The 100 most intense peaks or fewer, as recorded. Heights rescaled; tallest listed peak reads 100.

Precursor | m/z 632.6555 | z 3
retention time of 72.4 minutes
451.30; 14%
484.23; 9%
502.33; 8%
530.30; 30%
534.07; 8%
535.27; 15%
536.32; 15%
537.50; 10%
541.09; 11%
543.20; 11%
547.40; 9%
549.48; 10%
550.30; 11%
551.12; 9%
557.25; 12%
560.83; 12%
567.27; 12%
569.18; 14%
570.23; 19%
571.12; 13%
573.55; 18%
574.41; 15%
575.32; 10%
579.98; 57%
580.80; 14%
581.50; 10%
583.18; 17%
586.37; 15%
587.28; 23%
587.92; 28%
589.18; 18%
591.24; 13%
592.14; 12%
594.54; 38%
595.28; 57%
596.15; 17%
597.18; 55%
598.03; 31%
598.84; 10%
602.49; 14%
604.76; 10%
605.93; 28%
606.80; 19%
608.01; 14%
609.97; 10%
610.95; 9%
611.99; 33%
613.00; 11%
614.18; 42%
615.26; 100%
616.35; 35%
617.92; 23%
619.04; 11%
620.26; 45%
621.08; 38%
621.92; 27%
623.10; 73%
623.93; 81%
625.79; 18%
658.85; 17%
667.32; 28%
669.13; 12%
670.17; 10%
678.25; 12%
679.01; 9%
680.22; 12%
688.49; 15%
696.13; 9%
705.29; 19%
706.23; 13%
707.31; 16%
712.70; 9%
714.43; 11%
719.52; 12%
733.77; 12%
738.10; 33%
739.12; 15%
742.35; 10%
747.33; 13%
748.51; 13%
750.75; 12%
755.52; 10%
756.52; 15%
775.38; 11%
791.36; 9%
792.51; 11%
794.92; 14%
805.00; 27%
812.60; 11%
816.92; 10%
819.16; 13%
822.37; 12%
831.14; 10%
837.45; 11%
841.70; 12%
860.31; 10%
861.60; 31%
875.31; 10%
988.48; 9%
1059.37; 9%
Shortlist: {"LQAM(+15.99)ASELQAVASEYLR": "good"}
PTMs: oxidation on M4; Elemental formula: C81H134N22O28S; Calculated mass: 1894.9459 Da; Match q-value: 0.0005; Stretches of unproven order: L1-S6, E7-L8, Q9-A10, E14-L16
Fragment matches:
* 530.30 = b10(2+)
* 579.98 = y4
* 580.80 = y4 13C
* 615.26 = b12(2+)
* 617.92 = b6
* 619.04 = b6 13C
* 738.10 = y6
* 739.12 = y6 13C
* 860.31 = b8
* 861.60 = b16(2+)
* 1059.37 = b10

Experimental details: The peptides come from proteins digested with trypsin. MS/MS fragmentation: CID. The fragment scans are low resolution (about ±0.5 m/z).